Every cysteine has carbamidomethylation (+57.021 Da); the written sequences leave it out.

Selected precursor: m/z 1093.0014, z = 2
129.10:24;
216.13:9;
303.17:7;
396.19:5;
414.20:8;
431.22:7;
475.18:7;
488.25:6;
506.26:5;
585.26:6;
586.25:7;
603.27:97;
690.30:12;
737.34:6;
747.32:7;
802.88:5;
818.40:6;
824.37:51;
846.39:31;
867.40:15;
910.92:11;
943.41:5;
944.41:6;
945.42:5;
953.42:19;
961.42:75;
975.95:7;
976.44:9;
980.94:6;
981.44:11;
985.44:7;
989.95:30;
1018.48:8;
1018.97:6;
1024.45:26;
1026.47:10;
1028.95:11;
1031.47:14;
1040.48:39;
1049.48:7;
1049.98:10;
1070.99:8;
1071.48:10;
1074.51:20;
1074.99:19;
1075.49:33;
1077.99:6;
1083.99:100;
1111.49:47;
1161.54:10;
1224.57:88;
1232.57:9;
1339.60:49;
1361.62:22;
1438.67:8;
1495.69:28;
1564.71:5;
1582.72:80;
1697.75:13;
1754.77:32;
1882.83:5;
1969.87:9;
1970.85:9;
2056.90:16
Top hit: KSSQGDSGVDLSAESRESSATS
Match probability: 0.99
Modifications: none | Molecular formula: C84H141N27O41 | Theoretical neutral mass: 2183.9778 Da | Matched intensity: 85% | Protein's organism: Homo sapiens | Observed mass: 2183.988 Da | Specificity: one end was not made by the enzyme | Order not fixed by the main ion series: S19-A20
Fragment assignments: [(216.13, "b2"), (303.17, "b3"), (414.20, "b4-NH3"), (431.22, "b4"), (488.25, "b5"), (585.26, "b6-H2O"), (586.25, "b6-NH3"), (603.27, "b6"), (690.30, "b7"), (737.34, "y7"), (747.32, "b8"), (802.88, "b16^2"), (818.40, "a9"), (824.37, "y8"), (846.39, "b9"), (867.40, "b17^2"), (910.92, "b18^2"), (943.41, "b10-H2O"), (945.42, "b19-H2O^2"), (953.42, "y9"), (961.42, "b10"), (980.94, "b20-H2O^2"), (981.44, "b20-NH3^2"), (985.44, "y20^2"), (989.95, "b20^2"), (1024.45, "y10"), (1028.95, "y21^2"), (1031.47, "b21-H2O^2"), (1040.48, "b21^2"), (1074.51, "b11"), (1083.99, "precursor-H2O^2"), (1111.49, "y11"), (1161.54, "b12"), (1224.57, "y12"), (1232.57, "b13"), (1339.60, "y13"), (1361.62, "b14"), (1438.67, "y14"), (1495.69, "y15"), (1564.71, "y16-H2O"), (1582.72, "y16"), (1697.75, "y17"), (1754.77, "y18"), (1882.83, "y19"), (1969.87, "y20"), (2056.90, "y21")]

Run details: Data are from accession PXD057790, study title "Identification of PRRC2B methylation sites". Source species: Homo sapiens. Sample conditions: strain: HEK 293T; extract: chymotrypsin digest. The proteins underwent chymotrypsin digestion. Spectra from Q Exactive, fragmentation method HCD.